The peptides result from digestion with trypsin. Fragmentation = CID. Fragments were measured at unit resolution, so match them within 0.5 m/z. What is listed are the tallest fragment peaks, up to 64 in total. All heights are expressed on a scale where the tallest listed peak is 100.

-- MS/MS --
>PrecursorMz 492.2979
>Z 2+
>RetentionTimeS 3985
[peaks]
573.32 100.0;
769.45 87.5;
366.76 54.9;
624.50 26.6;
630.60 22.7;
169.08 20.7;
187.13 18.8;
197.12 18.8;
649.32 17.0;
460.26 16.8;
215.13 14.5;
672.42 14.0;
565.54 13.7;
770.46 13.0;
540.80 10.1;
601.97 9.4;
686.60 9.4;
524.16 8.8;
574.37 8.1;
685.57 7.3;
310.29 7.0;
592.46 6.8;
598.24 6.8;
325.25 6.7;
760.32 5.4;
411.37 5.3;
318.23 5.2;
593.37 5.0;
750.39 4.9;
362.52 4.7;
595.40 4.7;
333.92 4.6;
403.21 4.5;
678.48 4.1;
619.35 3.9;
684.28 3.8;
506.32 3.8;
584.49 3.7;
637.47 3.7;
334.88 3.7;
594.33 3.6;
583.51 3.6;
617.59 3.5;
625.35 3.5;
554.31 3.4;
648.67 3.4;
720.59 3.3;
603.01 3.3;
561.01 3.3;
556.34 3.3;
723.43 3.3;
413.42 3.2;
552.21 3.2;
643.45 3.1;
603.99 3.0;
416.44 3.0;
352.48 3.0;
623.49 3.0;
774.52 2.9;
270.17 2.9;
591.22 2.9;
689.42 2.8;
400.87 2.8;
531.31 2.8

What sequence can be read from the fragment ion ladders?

The 2+ precursor at m/z 492.2979 corresponds to a neutral mass of 982.581 Da.

y-ion ladder, read starting at the C-terminus, from H2O plus a proton (19.018):
y? 403.21: +384.19 = a gap that this step does not resolve
y? 460.26: +57.05 = G
y? 573.32: +113.06 = L/I
y? 672.42: +99.10 = V
y? 769.45: +97.03 = P
Remainder from the last y ion to MH+: 214.14 = a gap (could be D + V, or L/I + T, in either order)

b series, N-terminal end first, starting from the mass of a proton (1.007):
b2 215.13: +214.12 = a gap (could be D + V, or L/I + T, in either order)
b4 411.37: +196.24 = a gap (could be P + V, in either order)

Sequence with mass gaps: [214.12 Da]PVLG[384.19 Da]. Any L could be I.

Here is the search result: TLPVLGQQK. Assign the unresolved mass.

- TL: calculated 214.132, observed 214.12
- QQK: calculated 384.212, observed 384.19
Its calculated mass is 982.581 Da, and the precursor gives 982.581.

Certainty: high
Annotation: {"403.21": "y3", "460.26": "y4", "573.32": "y5", "672.42": "y6", "769.45": "y7", "215.13": "b2", "411.37": "b4", "556.34": "y5-NH3", "197.12": "b2-H2O", "506.32": "b5-H2O", "187.13": "a2", "574.37": "y5 isotope", "770.46": "y7 isotope"}